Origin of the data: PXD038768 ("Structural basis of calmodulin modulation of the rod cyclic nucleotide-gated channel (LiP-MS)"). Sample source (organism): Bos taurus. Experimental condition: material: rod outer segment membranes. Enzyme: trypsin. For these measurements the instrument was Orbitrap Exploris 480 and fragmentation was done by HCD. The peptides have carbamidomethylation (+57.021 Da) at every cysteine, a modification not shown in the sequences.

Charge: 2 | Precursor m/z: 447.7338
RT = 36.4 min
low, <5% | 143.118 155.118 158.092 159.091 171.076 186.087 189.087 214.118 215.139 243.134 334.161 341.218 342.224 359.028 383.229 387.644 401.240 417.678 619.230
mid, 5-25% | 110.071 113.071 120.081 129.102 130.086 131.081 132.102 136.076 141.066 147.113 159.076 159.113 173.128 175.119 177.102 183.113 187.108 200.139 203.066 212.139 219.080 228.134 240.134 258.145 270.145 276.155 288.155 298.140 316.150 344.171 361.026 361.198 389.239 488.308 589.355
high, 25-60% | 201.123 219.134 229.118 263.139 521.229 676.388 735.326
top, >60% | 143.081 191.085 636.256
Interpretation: SMSTVIEK - very strong, 99%
Mods: none | Molecular formula: C37H67N9O14S | Theoretical neutral mass: 893.4528 Da | Error: +0.3 ppm | Bonds covered: 6 of 7 | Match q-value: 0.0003 | From protein: Plasma membrane calcium-transporting ATPase 4 (ATP2B4, D3K0R6) | Protein positions: 574-581 | Species: Bos taurus
Fragment annotation:
y1-H2O 129.102
y1-NH3 130.086
y1 147.113
a2 191.085
b2 219.080
y2-H2O 258.145
y2 276.155
y3 389.239
y4 488.308
y5 589.355
y6 676.388